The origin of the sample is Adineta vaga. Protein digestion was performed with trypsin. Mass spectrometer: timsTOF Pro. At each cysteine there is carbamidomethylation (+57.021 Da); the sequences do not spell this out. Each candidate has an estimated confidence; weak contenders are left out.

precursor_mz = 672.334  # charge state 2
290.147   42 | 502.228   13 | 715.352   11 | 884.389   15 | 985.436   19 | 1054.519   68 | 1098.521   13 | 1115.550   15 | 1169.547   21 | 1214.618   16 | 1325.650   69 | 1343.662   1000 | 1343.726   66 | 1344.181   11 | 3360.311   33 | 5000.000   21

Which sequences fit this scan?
{"EVLTGEGRPDDR": "very high, 99%"}

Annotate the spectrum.
ion	m/z
y2 +DR	290.147
y4 +PD	502.228
y6 +GR	715.352
y10	1115.550
y11 +V	1214.618
b10	1054.519
b11 +D	1169.547
y8-NH3	884.389
y9-NH3	985.436
y10-NH3	1098.521
p	1343.662

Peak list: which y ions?
y2, y4, y6, y10 and y11.